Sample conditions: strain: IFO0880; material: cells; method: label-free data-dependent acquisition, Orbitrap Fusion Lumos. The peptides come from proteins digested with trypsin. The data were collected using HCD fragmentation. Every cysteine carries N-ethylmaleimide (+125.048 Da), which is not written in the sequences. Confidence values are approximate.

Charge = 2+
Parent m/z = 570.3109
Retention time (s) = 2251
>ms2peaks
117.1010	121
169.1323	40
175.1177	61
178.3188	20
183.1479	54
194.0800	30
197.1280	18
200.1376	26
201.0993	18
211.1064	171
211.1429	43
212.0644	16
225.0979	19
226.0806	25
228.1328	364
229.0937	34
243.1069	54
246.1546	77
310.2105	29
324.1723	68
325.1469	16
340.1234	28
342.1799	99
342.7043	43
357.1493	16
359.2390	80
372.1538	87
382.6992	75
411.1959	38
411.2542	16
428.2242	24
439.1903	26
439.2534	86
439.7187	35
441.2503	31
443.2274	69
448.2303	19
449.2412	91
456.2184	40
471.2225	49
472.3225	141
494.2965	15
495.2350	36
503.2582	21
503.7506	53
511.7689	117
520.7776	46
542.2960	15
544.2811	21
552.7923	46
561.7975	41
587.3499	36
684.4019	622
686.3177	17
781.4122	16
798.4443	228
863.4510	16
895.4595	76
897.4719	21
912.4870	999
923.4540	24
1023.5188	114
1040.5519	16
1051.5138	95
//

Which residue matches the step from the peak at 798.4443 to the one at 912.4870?
A residue mass of 114.0429, that of asparagine (N), matches the observed gap of 114.0427.

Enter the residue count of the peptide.
Peptide length = 10 residues.

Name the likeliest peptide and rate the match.
VQNNPDLLAR
Reliability: very high

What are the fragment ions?
175.1177	y1
200.1376	a2
201.0993	NN-28 internal
211.1064	b2-17
228.1328	b2
229.0937	NN internal
243.1069	QN internal
246.1546	y2
325.1469	b3-17
342.1799	b3
342.7043	y6^2+
357.1493	QNN internal
359.2390	y3
428.2242	a4
439.1903	b4-17
439.2534	PDLL internal
448.2303	y8-17^2+
456.2184	b4
472.3225	y4
511.7689	y9-18^2+
520.7776	y9^2+
561.7975	precursor-17^2+
587.3499	y5
684.4019	y6
781.4122	y7-17
798.4443	y7
895.4595	y8-17
912.4870	y8
1023.5188	y9-17
1040.5519	y9

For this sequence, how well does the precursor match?
Theoretical m/z = 570.3120, thus error = -1.9 ppm.

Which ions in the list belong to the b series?
b2, b3 and b4.

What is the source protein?
Glycoside hydrolase superfamily (AAT19DRAFT_9135, A0A2T0AJ65, Rhodotorula toruloides), residues 425 to 434; the same sequence is also encoded elsewhere (other genes: 1).

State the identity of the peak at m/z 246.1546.
m/z 246.1546 = y2; the last 2 residues (AR), charge 1+.